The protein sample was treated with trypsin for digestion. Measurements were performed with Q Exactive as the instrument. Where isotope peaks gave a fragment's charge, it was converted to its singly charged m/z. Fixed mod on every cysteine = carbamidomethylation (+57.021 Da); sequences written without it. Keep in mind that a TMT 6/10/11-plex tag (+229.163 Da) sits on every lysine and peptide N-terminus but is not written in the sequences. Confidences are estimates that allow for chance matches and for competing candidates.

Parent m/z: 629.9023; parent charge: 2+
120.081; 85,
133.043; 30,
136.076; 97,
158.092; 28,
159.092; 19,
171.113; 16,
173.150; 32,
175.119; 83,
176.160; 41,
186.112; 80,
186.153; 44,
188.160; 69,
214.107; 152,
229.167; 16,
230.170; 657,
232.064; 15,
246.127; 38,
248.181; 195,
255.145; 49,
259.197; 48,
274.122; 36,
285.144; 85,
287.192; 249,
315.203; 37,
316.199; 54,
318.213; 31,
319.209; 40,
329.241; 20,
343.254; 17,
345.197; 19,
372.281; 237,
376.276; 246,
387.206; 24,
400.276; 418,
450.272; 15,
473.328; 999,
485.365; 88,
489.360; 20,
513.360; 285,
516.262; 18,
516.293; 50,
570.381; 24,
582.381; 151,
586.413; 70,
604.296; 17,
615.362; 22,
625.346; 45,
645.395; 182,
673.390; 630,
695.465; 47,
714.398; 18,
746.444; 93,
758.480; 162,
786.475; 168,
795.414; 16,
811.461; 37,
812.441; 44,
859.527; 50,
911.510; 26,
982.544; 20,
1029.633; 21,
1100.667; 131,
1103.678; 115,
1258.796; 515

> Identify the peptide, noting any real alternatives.
GIICIPK (99%)

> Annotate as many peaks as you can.
m/z 473.328: y2
m/z 230.170: whole tag
m/z 673.390: b4
m/z 1258.796: p
m/z 400.276: b2
m/z 513.360: b3
m/z 287.192: b1
m/z 376.276: y1
m/z 372.281: a2
m/z 645.395: a4
m/z 786.475: b5
m/z 758.480: a5
m/z 746.444: y4
m/z 485.365: a3
m/z 586.413: y3
m/z 859.527: y5
m/z 259.197: a1
m/z 246.127: internal IC-CO
m/z 274.122: internal IC
m/z 133.043: imm(C(cam))
m/z 387.206: internal IIC

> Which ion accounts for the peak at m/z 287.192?
m/z 287.192 is assigned as b1, that is, the first residue (G), charge 1+.

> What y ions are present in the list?
y1, y2, y3, y4 and y5.